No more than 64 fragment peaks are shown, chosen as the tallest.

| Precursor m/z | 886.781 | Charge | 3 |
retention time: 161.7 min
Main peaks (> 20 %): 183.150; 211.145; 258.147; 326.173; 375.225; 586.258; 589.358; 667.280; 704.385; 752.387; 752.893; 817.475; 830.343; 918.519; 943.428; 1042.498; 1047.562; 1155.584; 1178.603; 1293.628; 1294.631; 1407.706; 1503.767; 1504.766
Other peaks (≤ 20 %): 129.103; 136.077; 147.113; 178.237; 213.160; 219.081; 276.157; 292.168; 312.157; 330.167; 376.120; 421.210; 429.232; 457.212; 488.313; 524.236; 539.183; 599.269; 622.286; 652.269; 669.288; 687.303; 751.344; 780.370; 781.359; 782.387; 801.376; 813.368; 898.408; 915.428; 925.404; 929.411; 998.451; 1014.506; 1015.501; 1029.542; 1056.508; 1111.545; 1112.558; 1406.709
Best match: YKEMDYIVLPIDMETIDTLVEK
Assignment confidence: near certain
Calculated monoisotopic mass: 2657.3220 Da | Backbone bonds with an ion: 19 of 21 | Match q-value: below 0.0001 | Observed mass: 2657.321 Da | Stretches of unproven order: Y1-K2, M4-D5
Annotation: y1-H2O (129.103), imm(Y) (136.077), y1 (147.113), int LP-CO (183.150), int LP (211.145), int IV (213.160), y2-H2O (258.147), y2 (276.157), b2 (292.168), int TID-H2O (312.157), int PID (326.173), int TID (330.167), y3 (375.225), int EMD (376.120), b3 (421.210), int PIDM (457.212), y4 (488.313), int EMDY (539.183), int PIDME (586.258), y5 (589.358), b5 (667.280), int PIDMET (687.303), y6 (704.385), y13++ (752.387), y13++ iso1 (752.893), y7 (817.475), b6 (830.343), a7 (915.428), y8 (918.519), b7 (943.428), a8 (1014.506), a8 iso1 (1015.501), y9-H2O (1029.542), b8 (1042.498), y9 (1047.562), b9 (1155.584), y10 (1178.603), y11 (1293.628), y11 iso1 (1294.631), y12 (1406.709), y12 iso1 (1407.706), y13 (1503.767), y13 iso1 (1504.766)

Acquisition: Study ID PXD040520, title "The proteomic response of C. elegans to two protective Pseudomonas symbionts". The sample was sourced from Caenorhabditis elegans. Proteins were digested with trypsin. Spectra from Orbitrap Fusion Lumos, fragmentation method HCD.